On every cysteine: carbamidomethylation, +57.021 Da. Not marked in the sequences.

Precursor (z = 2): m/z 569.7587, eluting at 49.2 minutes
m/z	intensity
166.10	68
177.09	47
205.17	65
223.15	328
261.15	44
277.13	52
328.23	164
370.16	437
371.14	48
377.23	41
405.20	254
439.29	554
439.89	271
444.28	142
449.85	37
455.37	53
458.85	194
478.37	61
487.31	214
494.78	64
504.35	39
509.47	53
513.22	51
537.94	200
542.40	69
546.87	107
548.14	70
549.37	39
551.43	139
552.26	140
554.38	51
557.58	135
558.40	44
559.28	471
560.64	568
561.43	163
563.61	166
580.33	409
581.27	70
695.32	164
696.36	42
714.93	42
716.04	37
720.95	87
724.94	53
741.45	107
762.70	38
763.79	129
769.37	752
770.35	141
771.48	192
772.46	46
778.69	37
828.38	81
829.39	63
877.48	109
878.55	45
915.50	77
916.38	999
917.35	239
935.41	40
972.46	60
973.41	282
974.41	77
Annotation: 166.10: y1 | 223.15: y2 | 370.16: y3 | 580.33: y5 | 695.32: y6 | 444.28: b4 | 559.28: b5 | 769.37: b7 | 916.38: b8 | 458.85: b8²⁺ | 973.41: b9 | 487.31: b9²⁺ | 205.17: y2-H2O | 560.64: p-H2O²⁺ | 371.14: y3 isotope | 581.27: y5 isotope | 696.36: y6 isotope | 770.35: b7 isotope | 917.35: b8 isotope | 974.41: b9 isotope
Top candidate: KADEDPIM[Oxidation]GF, very high, 99%
PTMs: oxidation on M8
Chemical formula: C49H75N11O18S
Theoretical neutral mass: 1137.5012 Da
Precursor error: +1.4 ppm
Bonds covered: 5 of 9
Protein match: Nuclear transport factor 2 (NUTF2, P61970)
Observed mass: 1137.503 Da
Residues whose order the peaks leave open: K1-E4, P6-I7

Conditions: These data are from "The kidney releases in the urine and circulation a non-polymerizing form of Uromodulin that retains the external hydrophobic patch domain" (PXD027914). Material from Homo sapiens was analysed. Enzyme: chymotrypsin. Fragmentation technique: CID. Expect fragment mass errors of up to 0.5 m/z.